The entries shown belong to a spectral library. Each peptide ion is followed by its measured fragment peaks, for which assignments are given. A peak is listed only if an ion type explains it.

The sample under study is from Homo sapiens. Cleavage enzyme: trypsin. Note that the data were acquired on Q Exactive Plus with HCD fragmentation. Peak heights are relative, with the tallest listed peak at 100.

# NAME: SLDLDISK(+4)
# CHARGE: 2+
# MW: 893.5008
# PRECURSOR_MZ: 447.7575
"m/z (Th)","relative abundance","assignment"
"133.128","3","y1-H2O"
"134.112","1","y1-NH3"
"151.138","4","y1"
"173.129","100","a2"
"201.123","19","b2"
"220.159","3","y2-H2O"
"229.118","8","internal LD"
"238.170","16","y2"
"316.151","5","b3"
"344.146","20","internal DLD"
"351.254","8","y3"
"429.237","2","b4"
"457.229","4","internal LDLD"
"466.281","6","y4"
"544.262","2","b5"
"579.364","8","y5"
"676.381","2","y6-H2O"
"694.392","37","y6"
"807.479","2","y7"
END
Reliability: secure, 99%

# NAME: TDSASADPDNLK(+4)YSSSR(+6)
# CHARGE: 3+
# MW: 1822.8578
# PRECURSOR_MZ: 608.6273
"m/z (Th)","relative abundance","assignment"
"159.077","22","internal SA"
"181.139","5","y1"
"189.087","23","a2"
"213.087","6","internal DP"
"217.082","49","b2"
"228.099","6","internal SAS-H2O"
"230.114","6","internal ASA"
"246.108","7","internal SAS"
"256.093","5","internal DSA-H2O"
"274.106","11","internal DSA"
"286.103","17","b3-H2O"
"304.115","12","b3"
"327.130","10","internal PDN"
"355.203","5","y3"
"357.142","8","b4-H2O"
"440.216","7","internal PDNL"
"442.233","11","y4"
"482.775","7","y8(2+)"
"579.814","6","y10-H2O(2+)"
"580.306","7","y10-NH3(2+)"
"588.817","100","y10(2+)"
"605.297","28","y5"
"646.333","15","y11(2+)"
"681.850","10","y12(2+)"
"725.364","25","y13(2+)"
"737.418","21","y6"
"760.885","7","y14(2+)"
"804.394","11","y15(2+)"
"804.898","13","y15(2+) iso1"
"850.507","7","y7"
"964.552","9","y8"
"1079.569","5","y9"
"1080.566","5","y9 iso1"
"1176.625","30","y10"
END
Reliability: secure, 99%